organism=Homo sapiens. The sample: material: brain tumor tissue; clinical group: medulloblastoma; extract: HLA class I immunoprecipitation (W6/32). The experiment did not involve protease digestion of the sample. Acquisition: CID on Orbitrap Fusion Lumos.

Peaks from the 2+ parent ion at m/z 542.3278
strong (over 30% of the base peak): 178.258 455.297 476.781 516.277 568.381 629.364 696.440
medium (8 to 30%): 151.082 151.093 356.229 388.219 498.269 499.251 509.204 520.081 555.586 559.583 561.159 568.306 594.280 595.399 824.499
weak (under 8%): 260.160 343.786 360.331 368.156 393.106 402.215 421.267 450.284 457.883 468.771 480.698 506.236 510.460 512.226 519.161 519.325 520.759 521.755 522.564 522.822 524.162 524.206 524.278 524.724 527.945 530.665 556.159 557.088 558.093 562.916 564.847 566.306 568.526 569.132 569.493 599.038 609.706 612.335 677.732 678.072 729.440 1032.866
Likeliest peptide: KQVVIQQQI, probability 99%
Modified residues: none
Monoisotopic mass: 1082.6448 Da
Precursor error: -3.5 ppm
Protein: Polyhomeotic-like protein 1 (PHC1, P78364)
Organism: Homo sapiens
Measured neutral mass: 1082.641 Da
What each peak is: 260.160 = y_2 | 356.229 = b_3 | 388.219 = y_3 | 455.297 = b_4 | 476.781 = b_8++ | 498.269 = y_4-H2O | 499.251 = y_4-NH3 | 516.277 = y_4 | 568.381 = b_5 | 612.335 = y_5-NH3 | 629.364 = y_5 | 696.440 = b_6 | 824.499 = b_7